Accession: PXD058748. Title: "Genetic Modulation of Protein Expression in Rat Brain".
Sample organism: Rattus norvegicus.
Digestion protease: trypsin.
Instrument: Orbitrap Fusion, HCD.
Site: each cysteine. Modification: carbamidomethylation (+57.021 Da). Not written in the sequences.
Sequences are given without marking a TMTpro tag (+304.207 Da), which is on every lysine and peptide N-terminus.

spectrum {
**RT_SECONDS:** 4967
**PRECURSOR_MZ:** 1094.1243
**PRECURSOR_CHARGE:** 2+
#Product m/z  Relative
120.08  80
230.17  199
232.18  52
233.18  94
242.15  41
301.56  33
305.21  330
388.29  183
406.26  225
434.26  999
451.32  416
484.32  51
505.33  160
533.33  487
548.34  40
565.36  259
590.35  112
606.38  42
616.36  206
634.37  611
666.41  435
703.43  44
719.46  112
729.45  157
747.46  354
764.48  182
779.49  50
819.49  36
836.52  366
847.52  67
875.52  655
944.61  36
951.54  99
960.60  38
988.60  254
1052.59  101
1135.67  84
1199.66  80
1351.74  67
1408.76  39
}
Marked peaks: imm F at 120.08 | LQ internal at 242.15 | whole tag at 305.21 | a1+ at 406.26 | b1+ at 434.26 | y1+ at 451.32 | a2+ at 505.33 | b2+ at 533.33 | y2-NH3+ at 548.34 | y2+ at 565.36 | a3+ at 606.38 | b3-H2O+ at 616.36 | b3+ at 634.37 | y3+ at 666.41 | a4+ at 719.46 | b4-H2O+ at 729.45 | b4+ at 747.46 | y4+ at 779.49 | y5-NH3+ at 819.49 | y5+ at 836.52 | a5+ at 847.52 | b5+ at 875.52 | y6+ at 951.54 | a6+ at 960.60 | b6+ at 988.60 | y7+ at 1052.59 | b7+ at 1135.67 | y8+ at 1199.66 | b9+ at 1351.74 | b10+ at 1408.76
Candidates, best first:
- EVTLQLFTDGITNK, probability 99%
Mass error: -4.7 ppm
Bond coverage: 13 of 13
Protein match: ethanolamine kinase (Etnk1, A6IMX1)
Residues: 48-61
Precursor neutral mass: 2186.234 Da